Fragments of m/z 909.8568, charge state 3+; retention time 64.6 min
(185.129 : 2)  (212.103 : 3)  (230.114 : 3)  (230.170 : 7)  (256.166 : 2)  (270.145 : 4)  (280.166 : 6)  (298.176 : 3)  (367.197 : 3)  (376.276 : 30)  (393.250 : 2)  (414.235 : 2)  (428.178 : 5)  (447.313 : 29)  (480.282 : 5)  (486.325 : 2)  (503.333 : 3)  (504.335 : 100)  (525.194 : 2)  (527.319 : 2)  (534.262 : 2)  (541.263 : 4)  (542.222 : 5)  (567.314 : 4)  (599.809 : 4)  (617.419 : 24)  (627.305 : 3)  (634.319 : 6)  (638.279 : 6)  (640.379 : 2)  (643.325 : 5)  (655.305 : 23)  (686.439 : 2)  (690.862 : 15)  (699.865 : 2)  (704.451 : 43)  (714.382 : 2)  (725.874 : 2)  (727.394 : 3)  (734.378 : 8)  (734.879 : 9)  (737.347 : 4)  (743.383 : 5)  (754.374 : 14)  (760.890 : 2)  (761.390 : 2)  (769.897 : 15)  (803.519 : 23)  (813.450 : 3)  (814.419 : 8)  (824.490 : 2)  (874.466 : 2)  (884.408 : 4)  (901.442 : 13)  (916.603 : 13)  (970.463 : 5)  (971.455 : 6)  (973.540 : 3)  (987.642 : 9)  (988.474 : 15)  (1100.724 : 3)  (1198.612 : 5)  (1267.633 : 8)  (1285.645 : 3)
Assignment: NPDTNIVFSPLSISAALALVSLGAK(tmt) - 50%; or NPDTNIVFSPLSISAALAIVSLGAK(tmt) - 50%
These differ only by I and L, which have the same mass.
Identified fragments, taking the likeliest candidate:
185.129 → internal-AL
212.103 → b2
230.114 → internal-SAA
230.170 → whole tag
256.166 → internal-AAL
280.166 → internal-SPL-H2O
298.176 → internal-SPL
376.276 → y1
428.178 → b4
447.313 → y2
486.325 → y3-H2O
504.335 → y3
525.194 → b5-NH3
541.263 → internal-PDTNI
542.222 → b5
617.419 → y4
638.279 → b6-NH3
655.305 → b6
686.439 → y5-H2O
704.451 → y5
737.347 → b7-NH3
754.374 → b7
803.519 → y6
884.408 → b8-NH3
901.442 → b8
916.603 → y7
970.463 → b9-H2O
971.455 → b9-NH3
987.642 → y8
988.474 → b9
1100.724 → y9
1198.612 → b11
1267.633 → b12-H2O
1285.645 → b12

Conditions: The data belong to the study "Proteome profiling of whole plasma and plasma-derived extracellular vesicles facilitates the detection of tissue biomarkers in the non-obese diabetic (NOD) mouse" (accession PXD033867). This sample is of Mus musculus origin. Experimental condition: strain: NOD; fraction: HiRIEF fraction 02. Cleavage enzyme: trypsin. Peptides were fragmented with HCD and the spectra were recorded on Q Exactive HF.